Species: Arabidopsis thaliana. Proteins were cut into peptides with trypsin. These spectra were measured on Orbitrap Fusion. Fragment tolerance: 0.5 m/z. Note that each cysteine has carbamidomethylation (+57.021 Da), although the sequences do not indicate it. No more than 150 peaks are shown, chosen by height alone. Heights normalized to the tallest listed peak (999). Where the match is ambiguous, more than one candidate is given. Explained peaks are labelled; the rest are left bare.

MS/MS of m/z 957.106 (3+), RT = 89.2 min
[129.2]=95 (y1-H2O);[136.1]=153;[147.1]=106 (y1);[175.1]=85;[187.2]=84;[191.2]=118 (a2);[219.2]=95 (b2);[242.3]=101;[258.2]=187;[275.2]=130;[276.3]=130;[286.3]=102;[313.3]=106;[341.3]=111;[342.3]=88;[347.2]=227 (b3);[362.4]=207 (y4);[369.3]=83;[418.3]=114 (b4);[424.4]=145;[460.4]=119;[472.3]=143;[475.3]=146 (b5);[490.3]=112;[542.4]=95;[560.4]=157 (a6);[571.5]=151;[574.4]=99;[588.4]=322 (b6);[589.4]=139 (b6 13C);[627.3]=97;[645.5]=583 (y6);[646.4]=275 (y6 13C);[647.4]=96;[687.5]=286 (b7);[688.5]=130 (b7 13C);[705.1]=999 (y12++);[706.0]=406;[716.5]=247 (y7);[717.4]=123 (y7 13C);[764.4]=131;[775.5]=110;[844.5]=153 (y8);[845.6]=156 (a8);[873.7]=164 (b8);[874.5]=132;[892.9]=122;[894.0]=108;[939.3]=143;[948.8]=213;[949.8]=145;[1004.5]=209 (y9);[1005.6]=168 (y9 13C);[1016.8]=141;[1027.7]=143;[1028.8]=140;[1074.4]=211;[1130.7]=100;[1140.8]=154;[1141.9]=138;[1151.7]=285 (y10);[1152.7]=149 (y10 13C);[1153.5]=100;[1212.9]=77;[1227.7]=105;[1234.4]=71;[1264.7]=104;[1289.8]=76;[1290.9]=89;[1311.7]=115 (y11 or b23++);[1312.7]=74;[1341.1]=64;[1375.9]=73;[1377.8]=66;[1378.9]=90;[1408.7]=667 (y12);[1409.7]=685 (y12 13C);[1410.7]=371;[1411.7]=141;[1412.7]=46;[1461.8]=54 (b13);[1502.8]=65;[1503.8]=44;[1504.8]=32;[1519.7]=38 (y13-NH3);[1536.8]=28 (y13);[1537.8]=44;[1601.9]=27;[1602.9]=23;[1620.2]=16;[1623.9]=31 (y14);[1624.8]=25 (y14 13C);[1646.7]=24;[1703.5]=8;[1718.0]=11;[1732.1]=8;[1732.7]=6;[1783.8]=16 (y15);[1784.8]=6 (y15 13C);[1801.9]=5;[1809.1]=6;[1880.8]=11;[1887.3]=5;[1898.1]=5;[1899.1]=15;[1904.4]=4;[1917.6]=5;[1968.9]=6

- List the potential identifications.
  AFQAGIVWVNCSQPCFCQAPWGGTK 99%

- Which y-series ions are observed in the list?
  y1, y4, y6, y7, y8, y9, y10, y12, y13, y14 and y15.

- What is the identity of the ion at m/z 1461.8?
  Peak m/z 1461.8 -> b13: the first 13 residues (AFQAGIVWVNCSQ), charge 1+.